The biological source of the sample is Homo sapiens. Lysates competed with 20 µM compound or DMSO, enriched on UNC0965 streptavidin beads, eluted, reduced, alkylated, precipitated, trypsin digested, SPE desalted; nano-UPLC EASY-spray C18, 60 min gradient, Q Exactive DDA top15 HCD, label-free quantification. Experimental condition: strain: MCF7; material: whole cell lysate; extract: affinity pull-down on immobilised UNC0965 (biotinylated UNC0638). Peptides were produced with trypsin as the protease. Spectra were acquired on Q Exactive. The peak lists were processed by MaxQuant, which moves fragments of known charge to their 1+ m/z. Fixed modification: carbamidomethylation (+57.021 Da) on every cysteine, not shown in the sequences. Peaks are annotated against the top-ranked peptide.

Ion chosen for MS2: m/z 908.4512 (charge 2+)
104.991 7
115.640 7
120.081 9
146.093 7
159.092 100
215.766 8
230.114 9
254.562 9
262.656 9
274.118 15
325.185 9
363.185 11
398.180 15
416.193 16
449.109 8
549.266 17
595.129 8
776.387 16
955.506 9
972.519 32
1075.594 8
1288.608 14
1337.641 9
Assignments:
972.52 y8
230.11 b2 +TQ
1288.61 b11
955.51 y8-NH3
120.08 Imm-F
Match: TQQEIEDKMKGFSFK
Certainty: 60%
Also possible: something else, probability 40%